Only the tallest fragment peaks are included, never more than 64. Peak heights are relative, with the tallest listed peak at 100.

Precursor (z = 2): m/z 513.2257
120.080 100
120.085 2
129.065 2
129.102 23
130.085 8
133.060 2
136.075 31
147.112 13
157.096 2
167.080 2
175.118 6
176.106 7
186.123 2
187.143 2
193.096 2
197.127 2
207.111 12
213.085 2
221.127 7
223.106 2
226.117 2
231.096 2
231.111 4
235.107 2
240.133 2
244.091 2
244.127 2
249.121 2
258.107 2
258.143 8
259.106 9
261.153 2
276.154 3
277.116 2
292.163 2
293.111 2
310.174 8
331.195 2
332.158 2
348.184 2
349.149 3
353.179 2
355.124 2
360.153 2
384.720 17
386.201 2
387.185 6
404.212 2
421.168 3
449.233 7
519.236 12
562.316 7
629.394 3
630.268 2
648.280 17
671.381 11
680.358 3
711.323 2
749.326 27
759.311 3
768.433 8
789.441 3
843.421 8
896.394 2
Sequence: [Acetyl]-SFTEDQEK
Confidence in the match: very strong
Molecular formula: C43H64N10O19
Calculated mass: 1024.4349 Da
Error: +1.9 ppm
Bond coverage: 7 of 7
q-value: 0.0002
Fragment matches:
* 120.080 = imm(F)
* 129.102 = y1-H2O
* 130.085 = y1-NH3
* 147.112 = y1
* 213.085 = internal TE-H2O
* 231.096 = internal TE
* 244.091 = internal DQ
* 249.121 = a2
* 258.107 = internal QE
* 258.143 = y2-H2O
* 259.106 = b2-H2O
* 276.154 = y2
* 277.116 = b2
* 360.153 = b3-H2O
* 386.201 = y3-H2O
* 387.185 = y3-NH3
* 404.212 = y3
* 519.236 = y4
* 630.268 = y5-H2O
* 648.280 = y5
* 749.326 = y6
* 896.394 = y7
Likely also present: FSNIITSNK, 2+, precursor 512.28. Ions: b2 235.107, y2 261.153, y3 348.184, b3 349.149, y4 449.233, y5 562.316, y7 789.441

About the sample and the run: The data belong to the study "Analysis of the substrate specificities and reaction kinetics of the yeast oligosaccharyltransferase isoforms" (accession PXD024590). Species sampled: Saccharomyces cerevisiae. Experimental condition: strain: BY4742 derivative; material: purified oligosaccharyltransferase complex; genotype: OST3 complex only (ost6 deletion, OST3 overexpression, OST4-1D4 tag); extract: tryptic peptides, EndoH deglycosylated. Enzymatic digestion was performed using trypsin. Precursors were fragmented using HCD; instrument: Q Exactive.